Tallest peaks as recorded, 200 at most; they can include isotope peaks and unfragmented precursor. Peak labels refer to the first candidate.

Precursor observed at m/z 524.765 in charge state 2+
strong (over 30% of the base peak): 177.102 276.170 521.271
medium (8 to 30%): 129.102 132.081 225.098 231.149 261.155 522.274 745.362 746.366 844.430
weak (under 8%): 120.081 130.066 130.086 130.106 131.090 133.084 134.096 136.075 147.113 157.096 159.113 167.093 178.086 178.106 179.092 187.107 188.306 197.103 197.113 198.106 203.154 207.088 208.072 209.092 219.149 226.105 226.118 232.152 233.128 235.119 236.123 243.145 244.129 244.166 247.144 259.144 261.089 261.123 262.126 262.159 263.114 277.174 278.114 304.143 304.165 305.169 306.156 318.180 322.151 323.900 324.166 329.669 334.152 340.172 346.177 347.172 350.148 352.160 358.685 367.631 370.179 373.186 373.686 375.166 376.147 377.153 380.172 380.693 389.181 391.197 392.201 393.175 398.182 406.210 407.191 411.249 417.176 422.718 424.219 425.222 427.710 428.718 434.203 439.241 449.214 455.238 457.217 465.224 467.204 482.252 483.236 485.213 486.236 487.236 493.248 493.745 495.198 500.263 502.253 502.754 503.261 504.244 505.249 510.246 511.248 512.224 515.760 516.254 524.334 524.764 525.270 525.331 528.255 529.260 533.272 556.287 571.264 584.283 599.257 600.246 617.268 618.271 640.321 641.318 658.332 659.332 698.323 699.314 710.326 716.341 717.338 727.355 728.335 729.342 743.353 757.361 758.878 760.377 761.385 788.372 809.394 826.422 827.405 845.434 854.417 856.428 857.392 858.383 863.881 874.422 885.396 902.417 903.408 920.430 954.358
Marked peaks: 120.081 immonium F, 129.102 y1-H2O+, 130.086 y1-NH3+, 130.106 y1-H2O+ isotope, 131.090 y1-NH3+ isotope, 136.075 immonium Y, 147.113 y1+, 159.113 int(VS-CO), 177.102 a1+, 178.106 a1+ isotope, 187.107 int(VS), 197.103 int(SH-CO), 198.106 int(SH-CO) isotope, 207.088 int(SH-H2O), 225.098 int(SH), 233.128 int(PY-CO), 235.119 int(HP), 236.123 int(HP) isotope, 243.145 y2-H2O+, 244.129 y2-NH3+, 261.123 int(PY), 261.155 y2+, 262.126 int(PY) isotope, 262.159 y2+ isotope, 276.170 a2+, 277.174 a2+ isotope, 278.114 int(YN), 304.143 int(SHP-H2O), 304.165 b2+, 305.169 b2+ isotope, 306.156 int(VSH-H2O), 322.151 int(SHP), 324.166 int(VSH), 329.669 y5++, 373.186 y6++, 373.686 y6++ isotope, 375.166 int(PYN), 391.197 b3+, 392.201 b3+ isotope, 398.182 int(HPY), 406.210 y3-H2O+, 407.191 y3-NH3+, 422.718 y7++, 424.219 y3+, 425.222 y3+ isotope, 485.213 int(SHPY), 500.263 a4+, 503.261 y4-H2O+, 504.244 y4-NH3+, 505.249 y4-NH3+ isotope, 510.246 b4-H2O+, 511.248 b4-H2O+ isotope, 512.224 int(HPYN), 515.760 precursor-H2O++, 516.254 precursor-NH3++, 521.271 y4+, 522.274 y4+ isotope, 524.764 precursor++, 525.270 precursor++ isotope, 528.255 b4+, 529.260 b4+ isotope, 658.332 y5+, 659.332 y5+ isotope, 727.355 y6-H2O+, 728.335 y6-NH3+, 729.342 y6-NH3+ isotope, 745.362 y6+, 746.366 y6+ isotope, 760.377 a6+, 761.385 a6+ isotope, 788.372 b6+, 826.422 y7-H2O+, 827.405 y7-NH3+, 844.430 y7+, 845.434 y7+ isotope, 874.422 a7+, 885.396 b7-NH3+, 902.417 b7+
Matches:
- [+57.0215]-FVSHPYNK (90%)
Explained intensity: 79%
Cleavages seen: 7 of 7
Observed mass: 1047.515 Da

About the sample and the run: The protease used was trypsin. For these measurements the instrument was Orbitrap Exploris 480 and fragmentation was done by HCD.